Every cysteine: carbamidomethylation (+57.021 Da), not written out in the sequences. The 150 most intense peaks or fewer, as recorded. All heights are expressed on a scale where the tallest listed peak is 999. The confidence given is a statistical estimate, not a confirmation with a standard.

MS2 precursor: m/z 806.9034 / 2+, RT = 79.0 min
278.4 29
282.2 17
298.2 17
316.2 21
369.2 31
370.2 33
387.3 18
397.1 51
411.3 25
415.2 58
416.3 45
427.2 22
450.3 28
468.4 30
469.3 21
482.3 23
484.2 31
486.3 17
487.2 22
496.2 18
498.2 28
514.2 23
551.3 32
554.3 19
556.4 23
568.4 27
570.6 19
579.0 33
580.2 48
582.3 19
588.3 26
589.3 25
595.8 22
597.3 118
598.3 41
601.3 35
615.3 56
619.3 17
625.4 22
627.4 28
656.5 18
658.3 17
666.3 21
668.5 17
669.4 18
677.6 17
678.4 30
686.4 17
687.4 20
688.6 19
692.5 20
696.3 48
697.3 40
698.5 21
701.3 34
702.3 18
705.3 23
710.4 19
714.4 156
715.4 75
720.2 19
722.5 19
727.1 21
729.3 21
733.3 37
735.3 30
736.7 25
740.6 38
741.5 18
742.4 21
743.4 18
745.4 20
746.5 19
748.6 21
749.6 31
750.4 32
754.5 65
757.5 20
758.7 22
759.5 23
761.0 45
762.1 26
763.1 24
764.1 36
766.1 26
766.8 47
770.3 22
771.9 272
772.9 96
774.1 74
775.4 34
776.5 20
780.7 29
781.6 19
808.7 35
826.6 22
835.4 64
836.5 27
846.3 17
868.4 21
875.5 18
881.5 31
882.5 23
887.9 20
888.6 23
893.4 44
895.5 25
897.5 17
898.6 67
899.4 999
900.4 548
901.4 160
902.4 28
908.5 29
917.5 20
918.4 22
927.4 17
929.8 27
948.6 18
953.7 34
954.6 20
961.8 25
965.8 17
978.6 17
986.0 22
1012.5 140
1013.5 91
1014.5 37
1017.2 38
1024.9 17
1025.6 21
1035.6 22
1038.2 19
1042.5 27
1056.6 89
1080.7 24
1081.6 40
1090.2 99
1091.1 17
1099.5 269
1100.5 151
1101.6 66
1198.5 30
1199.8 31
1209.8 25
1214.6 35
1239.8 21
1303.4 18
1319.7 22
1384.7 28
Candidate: VEADVSLPSM(ox)QGDLK(+8) [high, 99%]
Modified residues: oxidation on M10 and a heavy SILAC label on K15
Elemental formula: C61[13C]6H113N15[15N]2O26S
Theoretical neutral mass: 1611.7905 Da
Explained intensity: 39%
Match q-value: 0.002
From protein: Protein AHNAK2 (AHNAK2, Q8IVF2)
Order not shown by the fragments: V1-E2, A3-D4, P8-S9, Q11-K15
Fragment annotation: 415.2 b4; 514.2 b5; 551.3 y5-17; 568.4 y5; 601.3 b6; 696.3 b7-18; 714.4 b7; 898.6 b9; 899.4 y8; 900.4 y8 M+1; 1012.5 y9; 1013.5 y9 M+1; 1081.6 y10-18; 1099.5 y10; 1100.5 y10 M+1; 1384.7 y13

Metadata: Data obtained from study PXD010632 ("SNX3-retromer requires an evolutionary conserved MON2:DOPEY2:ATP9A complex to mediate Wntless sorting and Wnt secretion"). Source organism: Homo sapiens. Recorded for this sample: strain: RPE-1; material: cell lysate; extract: GFP nanotrap immunoprecipitation; silac channels: GFP (light), GFP-SNX3 (medium), GFP-SNX12 (heavy). Cleaved with trypsin. Note that the data were acquired on LTQ Orbitrap Velos with CID fragmentation. Fragment m/z values are accurate only to about 0.5.